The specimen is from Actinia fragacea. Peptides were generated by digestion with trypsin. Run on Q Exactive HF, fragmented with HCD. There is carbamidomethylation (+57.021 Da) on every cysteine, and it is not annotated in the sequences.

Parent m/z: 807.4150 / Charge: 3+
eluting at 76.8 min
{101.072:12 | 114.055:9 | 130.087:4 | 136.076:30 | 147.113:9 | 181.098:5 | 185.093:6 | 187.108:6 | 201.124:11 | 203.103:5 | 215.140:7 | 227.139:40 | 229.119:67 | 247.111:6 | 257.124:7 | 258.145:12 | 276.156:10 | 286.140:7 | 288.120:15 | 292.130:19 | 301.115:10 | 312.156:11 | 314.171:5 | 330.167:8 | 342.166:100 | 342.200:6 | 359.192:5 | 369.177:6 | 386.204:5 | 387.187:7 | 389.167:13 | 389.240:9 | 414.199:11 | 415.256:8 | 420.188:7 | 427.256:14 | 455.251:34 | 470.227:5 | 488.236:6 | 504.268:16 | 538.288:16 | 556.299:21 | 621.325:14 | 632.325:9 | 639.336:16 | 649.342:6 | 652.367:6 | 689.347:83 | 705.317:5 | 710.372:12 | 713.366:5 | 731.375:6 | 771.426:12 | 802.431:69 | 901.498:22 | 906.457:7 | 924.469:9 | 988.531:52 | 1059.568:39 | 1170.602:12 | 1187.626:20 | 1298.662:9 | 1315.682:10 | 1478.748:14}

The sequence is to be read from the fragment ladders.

The 3+ precursor ion, m/z 807.4150, has neutral mass 2419.223 Da.

Beginning at water plus a proton (19.018), read the y ions from the C-terminus:
y1 147.113: +128.095 = K
y2 276.156: +129.043 = E
y3 389.240: +113.084 = L/I
y4 504.268: +115.028 = D
y5 632.325: +128.057 = Q
y6 689.347: +57.022 = G
y7 802.431: +113.084 = L/I
y8 901.498: +99.067 = V
y9 988.531: +87.033 = S
y10 1059.568: +71.037 = A
y11 1187.626: +128.058 = Q
y12 1315.682: +128.056 = Q
y13 1478.748: +163.066 = Y
Subtract the last y ion from the whole peptide (MH+): 941.48 = an unresolved gap

b series, N-terminal residue first, counted from a proton (1.007):
b1 114.055: +113.048 = A with the terminal +42.01
b2 227.139: +113.084 = L/I
b3 342.166: +115.027 = D
b4 455.251: +113.085 = L/I
b5 556.299: +101.048 = T

Across the two ladders, b 556.299 to the complement of y 1478.748: 386.19 = an unresolved gap

Reading, N- to C-terminus: [Acetyl]-ALDLT[386.19 Da]YQQASVLGQDLEK (unresolved stretches are given as masses). Read L as L or I.

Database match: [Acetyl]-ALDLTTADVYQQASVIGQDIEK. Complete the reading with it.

386.19 Da is TADV, whose residues add up to 386.180.
Its calculated mass is 2419.212 Da, and the precursor gives 2419.223.

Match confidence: confident
Explained peaks:
- immonium Q, 101.072
- b1, 114.055
- y1-NH3, 130.087
- immonium Y, 136.076
- y1, 147.113
- int TT-H2O, 185.093
- int SV, 187.108
- int LD-CO, 201.124
- int TT, 203.103
- int LT, 215.140
- b2, 227.139
- int LD, 229.119
- int QQ, 257.124
- y2-H2O, 258.145
- y2, 276.156
- int ADV, 286.140
- int TAD, 288.120
- int YQ, 292.130
- int GQD, 301.115
- int DLT-H2O, 312.156
- a3, 314.171
- int DLT, 330.167
- b3, 342.166
- int LDL, 342.200
- int QASV, 386.204
- int TADV, 387.187
- int TTAD, 389.167
- y3, 389.240
- int IGQD, 414.199
- int YQQ, 420.188
- a4, 427.256
- b4, 455.251
- y4, 504.268
- b5-H2O, 538.288
- b5, 556.299
- y5, 632.325
- b6-H2O, 639.336
- y12-H2O²⁺, 649.342
- y6, 689.347
- b7-H2O, 710.372
- y7, 802.431
- y8, 901.498
- b9-H2O, 924.469
- y9, 988.531
- y10, 1059.568
- y11-NH3, 1170.602
- y11, 1187.626
- y12-NH3, 1298.662
- y12, 1315.682
- y13, 1478.748